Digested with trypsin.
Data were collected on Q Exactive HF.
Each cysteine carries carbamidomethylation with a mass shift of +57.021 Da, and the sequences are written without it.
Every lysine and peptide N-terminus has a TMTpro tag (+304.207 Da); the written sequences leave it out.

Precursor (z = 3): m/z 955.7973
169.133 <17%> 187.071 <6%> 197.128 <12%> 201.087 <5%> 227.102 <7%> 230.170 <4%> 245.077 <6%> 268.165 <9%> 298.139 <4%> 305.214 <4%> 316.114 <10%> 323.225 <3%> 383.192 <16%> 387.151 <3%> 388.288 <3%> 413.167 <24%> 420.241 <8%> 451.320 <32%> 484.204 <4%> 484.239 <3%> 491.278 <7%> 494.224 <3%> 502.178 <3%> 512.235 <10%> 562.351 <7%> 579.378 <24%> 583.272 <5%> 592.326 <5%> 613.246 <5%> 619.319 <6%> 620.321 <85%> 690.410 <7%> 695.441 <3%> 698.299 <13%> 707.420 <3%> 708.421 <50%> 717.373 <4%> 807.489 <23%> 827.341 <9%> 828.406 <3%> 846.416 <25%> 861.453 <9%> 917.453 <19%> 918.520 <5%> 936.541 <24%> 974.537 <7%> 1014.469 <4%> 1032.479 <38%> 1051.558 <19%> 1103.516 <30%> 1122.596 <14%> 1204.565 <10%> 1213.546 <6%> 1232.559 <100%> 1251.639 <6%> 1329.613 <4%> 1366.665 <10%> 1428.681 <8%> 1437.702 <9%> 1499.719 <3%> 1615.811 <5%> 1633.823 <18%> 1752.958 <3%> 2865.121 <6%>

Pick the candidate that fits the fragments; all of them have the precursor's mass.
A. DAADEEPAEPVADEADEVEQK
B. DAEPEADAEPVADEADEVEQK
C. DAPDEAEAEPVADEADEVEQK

It's B: DAEPEADAEPVADEADEVEQK.

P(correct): 0.99
Peak annotations:
- int PV-CO, 169.13
- int AD, 187.07
- int PV, 197.13
- int AE, 201.09
- int EP, 227.10
- int DE, 245.08
- int PVA, 268.17
- int AEP, 298.14
- whole tag, 305.21
- int EAD, 316.11
- int PVAD, 383.19
- int EADA, 387.15
- int PEAD, 413.17
- b_1+, 420.24
- y_1+, 451.32
- int PEADA, 484.20
- b_2+, 491.28
- int PVADE, 512.24
- y_2-NH3+, 562.35
- y_2+, 579.38
- int PVADEA, 583.27
- a_3+, 592.33
- int PEADAE, 613.25
- b_3+, 620.32
- y_3-H2O+, 690.41
- y_3+, 708.42
- b_4+, 717.37
- y_4+, 807.49
- b_5-H2O+, 828.41
- b_5+, 846.42
- b_6+, 917.45
- y_5-H2O+, 918.52
- b_7-H2O+, 1014.47
- b_7+, 1032.48
- y_6+, 1051.56
- b_8+, 1103.52
- y_7+, 1122.60
- a_9+, 1204.57
- b_9+, 1232.56
- y_8+, 1251.64
- b_10+, 1329.61
- y_9+, 1366.67
- b_11+, 1428.68
- y_10+, 1437.70
- b_12+, 1499.72
- y_12-H2O+, 1615.81
- y_12+, 1633.82